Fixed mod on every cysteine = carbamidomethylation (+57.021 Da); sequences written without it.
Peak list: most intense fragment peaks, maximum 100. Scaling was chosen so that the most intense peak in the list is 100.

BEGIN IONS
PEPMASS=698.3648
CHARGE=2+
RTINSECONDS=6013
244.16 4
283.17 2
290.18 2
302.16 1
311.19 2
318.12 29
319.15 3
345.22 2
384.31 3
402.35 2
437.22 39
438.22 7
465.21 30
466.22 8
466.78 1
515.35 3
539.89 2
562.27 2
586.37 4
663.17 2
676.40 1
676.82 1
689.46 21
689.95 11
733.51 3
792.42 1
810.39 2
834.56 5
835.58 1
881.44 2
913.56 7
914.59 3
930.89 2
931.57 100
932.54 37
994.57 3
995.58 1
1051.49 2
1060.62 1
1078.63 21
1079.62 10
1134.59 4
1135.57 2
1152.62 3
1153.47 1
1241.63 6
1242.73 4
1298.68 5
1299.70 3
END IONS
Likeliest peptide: PGYFPTFALGTPK
Confidence: 99%
Chemical formula: C69H98N14O17; Calculated mass: 1394.7234 Da; Cleavages seen: 11 of 12; Residues the ladder does not order: P12-K13
Fragment matches:
| m/z | ion |
|---|---|
| 244.16 | y2 |
| 290.18 | a3 |
| 318.12 | b3 |
| 345.22 | y3 |
| 384.31 | y4-H2O |
| 437.22 | a4 |
| 465.21 | b4 |
| 515.35 | y5 |
| 562.27 | b5 |
| 586.37 | y6 |
| 689.46 | prec-H2O++ |
| 733.51 | y7 |
| 792.42 | b7-H2O |
| 810.39 | b7 |
| 834.56 | y8 |
| 835.58 | y8 iso1 |
| 881.44 | b8 |
| 913.56 | y9-H2O |
| 931.57 | y9 |
| 932.54 | y9 iso1 |
| 994.57 | b9 |
| 995.58 | b9 iso1 |
| 1060.62 | y10-H2O |
| 1078.63 | y10 |
| 1079.62 | y10 iso1 |
| 1134.59 | b11-H2O |
| 1135.57 | b11-H2O iso1 |
| 1152.62 | b11 |
| 1153.47 | b11 iso1 |
| 1241.63 | y11 |
| 1242.73 | y11 iso1 |
| 1298.68 | y12 |
| 1299.70 | y12 iso1 |

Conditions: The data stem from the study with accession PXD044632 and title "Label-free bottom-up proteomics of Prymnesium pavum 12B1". Origin (species): Prymnesium parvum. Enzyme used for proteolysis: trypsin. Recorded with CID fragmentation (instrument: Orbitrap Fusion). The fragment scans are low resolution (about ±0.5 m/z).